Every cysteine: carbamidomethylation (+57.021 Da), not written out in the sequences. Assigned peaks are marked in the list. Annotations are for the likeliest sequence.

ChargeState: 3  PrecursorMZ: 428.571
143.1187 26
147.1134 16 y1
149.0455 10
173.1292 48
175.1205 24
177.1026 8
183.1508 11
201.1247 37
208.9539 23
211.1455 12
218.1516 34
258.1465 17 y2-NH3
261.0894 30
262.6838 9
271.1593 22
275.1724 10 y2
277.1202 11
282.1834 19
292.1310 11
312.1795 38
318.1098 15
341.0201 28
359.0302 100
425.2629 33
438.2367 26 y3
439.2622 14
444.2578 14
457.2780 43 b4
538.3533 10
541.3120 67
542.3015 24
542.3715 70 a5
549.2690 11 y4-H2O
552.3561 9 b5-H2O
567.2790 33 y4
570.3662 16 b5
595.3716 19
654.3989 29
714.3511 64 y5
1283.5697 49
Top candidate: LK[Methyl]NSLFEYQK
How sure: 85%
Runners-up: another sequence or form (confidence 15%)
PTMs: methylation on K2
Formula: C60H94N14O17
Cleavages seen: 6 of 9
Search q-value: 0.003
Organism: Homo sapiens
Neutral mass: 1282.691 Da
Order not shown by the fragments: L1-S4

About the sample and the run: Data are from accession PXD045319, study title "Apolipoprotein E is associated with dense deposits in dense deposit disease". Sample species: Homo sapiens. Conditions of this sample: material: laser-microdissected glomeruli (FFPE kidney biopsy); clinical group: dense deposit disease. For digestion, trypsin was used.